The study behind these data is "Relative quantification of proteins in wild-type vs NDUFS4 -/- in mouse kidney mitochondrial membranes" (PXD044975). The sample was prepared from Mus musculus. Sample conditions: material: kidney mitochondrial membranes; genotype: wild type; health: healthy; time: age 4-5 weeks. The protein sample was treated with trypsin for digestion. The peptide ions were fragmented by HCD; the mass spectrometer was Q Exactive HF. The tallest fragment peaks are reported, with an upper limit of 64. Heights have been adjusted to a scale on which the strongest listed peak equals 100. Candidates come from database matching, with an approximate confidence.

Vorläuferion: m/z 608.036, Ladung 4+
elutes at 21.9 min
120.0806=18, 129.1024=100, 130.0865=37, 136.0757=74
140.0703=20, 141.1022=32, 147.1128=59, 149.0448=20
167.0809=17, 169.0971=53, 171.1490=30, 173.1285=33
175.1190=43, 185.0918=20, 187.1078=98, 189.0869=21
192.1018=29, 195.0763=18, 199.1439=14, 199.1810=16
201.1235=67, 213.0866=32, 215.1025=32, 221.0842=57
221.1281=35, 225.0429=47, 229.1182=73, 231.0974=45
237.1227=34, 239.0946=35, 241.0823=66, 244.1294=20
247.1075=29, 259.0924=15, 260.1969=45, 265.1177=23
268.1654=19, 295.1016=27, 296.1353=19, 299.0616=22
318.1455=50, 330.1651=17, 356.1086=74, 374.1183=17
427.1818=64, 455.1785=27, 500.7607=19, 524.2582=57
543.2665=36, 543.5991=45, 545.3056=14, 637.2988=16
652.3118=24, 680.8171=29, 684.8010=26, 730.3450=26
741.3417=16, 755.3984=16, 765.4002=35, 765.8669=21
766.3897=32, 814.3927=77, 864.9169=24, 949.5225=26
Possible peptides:
* EEDVVETPAVSHDEHTHQEIK: very strong
Modifications: none
Calculated mass: 2428.1143 Da
Share of listed intensity explained: 36%
Bond coverage: 11 of 20
Organism: Mus musculus
Cleavage: one end was not made by the enzyme
Annotated peaks: y1-H2O = 129.10, y1-NH3 = 130.09, y1 = 147.11, a2 = 231.10, b2-H2O = 241.08, b2 = 259.09, y2 = 260.20, int(PAV) = 268.17, int(VET) = 330.17, b3-H2O = 356.11, b3 = 374.12, b4-H2O = 455.18, y14+++ = 543.27, y14+++ isotope = 543.60, y10++ = 637.30, y11++ = 680.82, y12++ = 730.35, y6 = 755.40, y13++ = 765.87, y14++ = 814.39, y15++ = 864.92